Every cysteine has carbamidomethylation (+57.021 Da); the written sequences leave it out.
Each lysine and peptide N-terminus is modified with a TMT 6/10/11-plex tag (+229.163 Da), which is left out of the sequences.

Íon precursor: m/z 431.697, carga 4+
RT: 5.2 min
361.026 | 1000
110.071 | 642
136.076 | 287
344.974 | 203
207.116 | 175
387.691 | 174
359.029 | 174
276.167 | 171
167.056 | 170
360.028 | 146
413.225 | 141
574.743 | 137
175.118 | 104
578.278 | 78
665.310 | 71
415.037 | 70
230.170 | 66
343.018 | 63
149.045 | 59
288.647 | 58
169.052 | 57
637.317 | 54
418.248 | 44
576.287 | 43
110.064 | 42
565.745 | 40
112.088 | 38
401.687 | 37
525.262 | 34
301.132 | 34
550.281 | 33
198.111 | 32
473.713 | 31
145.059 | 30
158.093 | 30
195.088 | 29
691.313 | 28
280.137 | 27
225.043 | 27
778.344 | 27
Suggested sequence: TSCSHGSSDYHTR (99%)
Molecular formula: C66[13C]4H107N22[15N]O26S | Matched intensity: 51% | Backbone bonds with an ion: 10 of 12 | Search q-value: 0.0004 | Source protein: RBR-type E3 ubiquitin transferase (RNF19A, A0A8V0YCS7) | Residues: 722-734 | Neutral mass: 1722.759 Da | Residues the ladder does not order: T1-S2, G6-S7
Fragment matches:
- imm H, 110.071
- imm Y, 136.076
- y3(2+), 207.116
- y2, 276.167
- y3, 413.225
- b9(2+), 574.743
- y1, 175.118
- b3, 578.278
- b4, 665.310
- whole tag, 230.170
- y4(2+), 288.647
- a4, 637.317
- b2, 418.248
- y4, 576.287
- imm R-NH3, 112.088
- b5(2+), 401.687
- a3, 550.281
- y3-H2O(2+), 198.111
- b7(2+), 473.713
- int. GS, 145.059
- y1-NH3, 158.093
- int. HG, 195.088
- y5, 691.313
- y4-NH3(2+), 280.137
- y6, 778.344

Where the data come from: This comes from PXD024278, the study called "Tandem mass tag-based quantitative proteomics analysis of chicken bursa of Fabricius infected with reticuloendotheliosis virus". Organism of origin: Gallus gallus. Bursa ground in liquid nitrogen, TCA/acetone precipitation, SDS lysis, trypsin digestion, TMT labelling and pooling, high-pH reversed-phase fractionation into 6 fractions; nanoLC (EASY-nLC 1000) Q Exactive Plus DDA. Digestion was done with trypsin. Instrument: Q Exactive Plus, HCD.